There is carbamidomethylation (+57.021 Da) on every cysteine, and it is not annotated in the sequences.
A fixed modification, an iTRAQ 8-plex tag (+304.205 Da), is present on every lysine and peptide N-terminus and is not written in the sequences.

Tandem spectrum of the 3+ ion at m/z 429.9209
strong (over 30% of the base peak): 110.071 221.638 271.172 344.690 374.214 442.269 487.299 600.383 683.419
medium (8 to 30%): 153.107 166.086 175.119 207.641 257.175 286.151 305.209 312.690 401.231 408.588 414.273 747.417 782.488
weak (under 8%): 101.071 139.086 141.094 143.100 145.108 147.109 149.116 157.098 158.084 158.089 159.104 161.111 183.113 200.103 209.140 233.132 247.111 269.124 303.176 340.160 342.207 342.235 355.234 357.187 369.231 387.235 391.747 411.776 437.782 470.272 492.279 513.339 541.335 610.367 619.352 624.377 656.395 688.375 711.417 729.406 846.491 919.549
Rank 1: HVM(ox)IIAQR
Assignment confidence: 0.99
Chemical formula: C49[13C]7H98N17[15N]O14S | Precursor mass error: -2.1 ppm | Share of listed intensity explained: 78% | Backbone bonds with an ion: 7 of 7 | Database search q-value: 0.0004 | Protein: 40S ribosomal protein S7 (PTTT1_LOCUS36944, A0A8J9T8U1) | Taxon: Phaeodactylum tricornutum | Precursor neutral mass: 1286.741 Da | Order not shown by the fragments: none
Labelled peaks: 175.119 (y1 +R); 303.176 (y2 +Q); 374.214 (y3 +A); 487.299 (y4 +I); 600.383 (y5 +I); 747.417 (y6 +M(ox)); 846.491 (y7 +V); 442.269 (b1 +H); 221.638 (b1^2+); 541.335 (b2 +V); 271.172 (b2^2+); 688.375 (b3 +M(ox)); 344.690 (b3^2+); 401.231 (b4^2+ +I); 286.151 (y2-17); 357.187 (y3-17); 470.272 (y4-17); 683.419 (y6-64); 782.488 (y7-64); 624.377 (b3-64); 414.273 (a1); 513.339 (a2); 408.588 (prec-64^3+); 200.103 (internal AQ); 247.111 (internal VM(ox)); 101.071 (imm. Q); 110.071 (imm. H); 305.209 (intact tag)

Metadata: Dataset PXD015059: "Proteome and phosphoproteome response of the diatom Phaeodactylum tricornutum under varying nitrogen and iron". Organism of origin: Phaeodactylum tricornutum. The diatom Phaeodactylum tricornutum was grown under varying iron levels over a diel cycle, or under short-term nitrogen changes with different nitrogen sources. The proteome and phosphoproteome were profiled with iTRAQ labelling to find phosphorylation changes tied to nutrient status. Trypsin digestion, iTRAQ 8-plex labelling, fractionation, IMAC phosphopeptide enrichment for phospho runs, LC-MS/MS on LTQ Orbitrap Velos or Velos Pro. Conditions of this sample: material: cells. The proteins had been digested by trypsin. The mass spectrometer was LTQ Orbitrap Velos.